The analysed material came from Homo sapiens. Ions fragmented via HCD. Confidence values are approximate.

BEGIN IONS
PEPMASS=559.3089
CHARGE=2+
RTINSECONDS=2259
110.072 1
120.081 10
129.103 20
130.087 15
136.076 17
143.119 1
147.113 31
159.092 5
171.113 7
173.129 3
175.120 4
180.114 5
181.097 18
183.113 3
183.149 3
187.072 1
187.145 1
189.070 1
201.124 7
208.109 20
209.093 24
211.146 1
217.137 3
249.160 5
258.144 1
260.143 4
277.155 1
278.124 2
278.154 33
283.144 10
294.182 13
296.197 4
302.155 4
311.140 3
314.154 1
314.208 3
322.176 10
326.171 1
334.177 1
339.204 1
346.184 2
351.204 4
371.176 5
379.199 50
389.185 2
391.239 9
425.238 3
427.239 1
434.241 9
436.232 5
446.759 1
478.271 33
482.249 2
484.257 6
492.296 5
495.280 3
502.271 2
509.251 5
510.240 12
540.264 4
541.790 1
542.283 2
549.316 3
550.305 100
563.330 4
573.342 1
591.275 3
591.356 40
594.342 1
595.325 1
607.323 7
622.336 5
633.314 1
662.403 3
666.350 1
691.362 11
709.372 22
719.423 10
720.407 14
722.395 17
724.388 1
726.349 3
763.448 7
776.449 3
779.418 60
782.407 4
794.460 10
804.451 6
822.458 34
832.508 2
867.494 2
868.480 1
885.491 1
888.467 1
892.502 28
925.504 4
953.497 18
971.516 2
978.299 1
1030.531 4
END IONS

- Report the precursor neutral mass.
  Applying (m/z − 1.00728) × 2 yields 1116.603 Da.

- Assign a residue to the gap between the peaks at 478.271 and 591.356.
  The step is 113.085; leucine or isoleucine (L/I) has residue mass 113.084 and matches it.

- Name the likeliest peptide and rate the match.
  #1 QPLGMISLMK: confident

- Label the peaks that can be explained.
  * 550.31 = parent-H2O++
* 779.42 = y7
* 379.20 = b4-NH3
* 591.36 = y5
* 822.46 = b8-H2O
* 478.27 = y4
* 278.15 = y2
* 147.11 = y1
* 892.50 = y8
* 209.09 = b2-NH3
* 709.37 = b7-H2O
* 129.10 = y1-H2O
* 208.11 = b2-H2O
* 953.50 = b9-H2O
* 722.40 = y6
* 130.09 = y1-NH3
* 510.24 = b5-NH3
* 322.18 = b3-NH3
* 391.24 = y3
* 201.12 = int IS
* 171.11 = int LG
* 509.25 = b5-H2O
* 622.34 = b6-H2O
* 296.20 = int ISL-H2O
* 302.16 = int LGM
* 260.14 = y2-H2O
* 495.28 = y9++
* 183.15 = int PL-CO
* 173.13 = int IS-CO
* 314.21 = int ISL
* 183.11 = int IS-H2O
* 389.19 = int GMIS
* 971.52 = b9
* 143.12 = int LG-CO
* 339.20 = b3
* 189.07 = int GM
* 573.34 = y5-H2O
* 446.76 = y8++
* 211.15 = int PL

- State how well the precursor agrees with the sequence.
  m/z calculated: 559.3090. Resulting error: -0.2 ppm.